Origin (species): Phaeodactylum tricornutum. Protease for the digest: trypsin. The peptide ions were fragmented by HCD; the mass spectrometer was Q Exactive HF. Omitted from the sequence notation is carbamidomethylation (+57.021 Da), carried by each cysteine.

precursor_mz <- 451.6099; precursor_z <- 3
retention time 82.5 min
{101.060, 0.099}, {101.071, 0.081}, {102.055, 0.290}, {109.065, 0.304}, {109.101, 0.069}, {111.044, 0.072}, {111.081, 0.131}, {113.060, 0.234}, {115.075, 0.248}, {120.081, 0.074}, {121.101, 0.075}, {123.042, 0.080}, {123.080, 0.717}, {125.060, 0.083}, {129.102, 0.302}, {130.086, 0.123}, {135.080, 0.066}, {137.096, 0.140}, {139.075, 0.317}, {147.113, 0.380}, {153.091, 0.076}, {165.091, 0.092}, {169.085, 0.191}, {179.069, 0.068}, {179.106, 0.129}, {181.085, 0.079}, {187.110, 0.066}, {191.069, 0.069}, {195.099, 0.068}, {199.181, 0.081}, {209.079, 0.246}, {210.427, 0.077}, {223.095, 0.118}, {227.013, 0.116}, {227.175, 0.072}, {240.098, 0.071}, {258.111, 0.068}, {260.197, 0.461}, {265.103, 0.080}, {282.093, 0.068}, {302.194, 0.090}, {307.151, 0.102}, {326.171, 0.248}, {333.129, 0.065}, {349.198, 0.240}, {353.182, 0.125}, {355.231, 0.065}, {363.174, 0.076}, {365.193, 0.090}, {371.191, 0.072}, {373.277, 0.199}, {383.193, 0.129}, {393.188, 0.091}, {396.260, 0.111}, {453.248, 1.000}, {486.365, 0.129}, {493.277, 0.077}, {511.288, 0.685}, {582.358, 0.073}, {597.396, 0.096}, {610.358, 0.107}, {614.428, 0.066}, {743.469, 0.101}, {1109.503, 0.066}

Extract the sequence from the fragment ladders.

The precursor ion at m/z 451.6099 carries charge 3+, so its neutral mass is 1351.808 Da.

The y series is read from the C-terminus and starts from water plus a proton (19.018):
y1 147.113: +128.095 = K
y2 260.197: +113.084 = L/I
y3 373.277: +113.080 = L/I
y4 486.365: +113.088 = L/I
y5 614.428: +128.063 = Q
y6 743.469: +129.041 = E
Last y ion to whole peptide (MH+): 609.35 = residues not identified by this step

b ladder, starting at 1.007 for a proton, read from the N-terminus:
b? 396.260: +395.253 = residues not identified by this step
b? 511.288: +115.028 = D
b? 610.358: +99.070 = V

Reading, N- to C-terminus: {395.253}DVEQLLLK (unresolved stretches are given as masses). Read L as L or I.

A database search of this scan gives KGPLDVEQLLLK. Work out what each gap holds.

The gap of 395.253 is KGPL, calculated 395.253.
Total: 1351.808 Da calculated, 1351.808 Da from the precursor.

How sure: 99%
Annotated peaks:
147.11 → y1
260.20 → y2
373.28 → y3
486.37 → y4
614.43 → y5
743.47 → y6
396.26 → b4
511.29 → b5
610.36 → b6
129.10 → y1-H2O
130.09 → y1-NH3
597.40 → y5-NH3
493.28 → b5-H2O
582.36 → a6
326.17 → internal PLD
353.18 → internal EQL-H2O
355.23 → internal QLL
371.19 → internal EQL
383.19 → internal GPLD
101.07 → immonium Q
102.06 → immonium E